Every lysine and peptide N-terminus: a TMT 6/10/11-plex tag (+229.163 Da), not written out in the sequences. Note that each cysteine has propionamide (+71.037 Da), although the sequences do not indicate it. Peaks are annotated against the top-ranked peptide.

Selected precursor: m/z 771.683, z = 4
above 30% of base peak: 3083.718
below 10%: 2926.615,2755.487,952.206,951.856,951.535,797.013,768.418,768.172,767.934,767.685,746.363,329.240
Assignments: y13++ (746.363), y23 (2755.487), b1 (329.240), b11++ (797.013), b22+++ (951.535), precursor (3083.718)
Peptide: VPVILVGNKVDLESEREVSSNEGR
Reliability: weak

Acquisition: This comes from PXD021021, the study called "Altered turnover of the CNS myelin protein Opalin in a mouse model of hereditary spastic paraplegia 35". The biological source of the sample is Mus musculus. Experimental condition: material: brain myelin; mixed conditions: wild type and FA2H knockout at 6, 13 and 17 months. Enzyme: trypsin. Instrument used: LTQ Orbitrap Velos. The peak lists were processed by MaxQuant, which moves fragments of known charge to their 1+ m/z.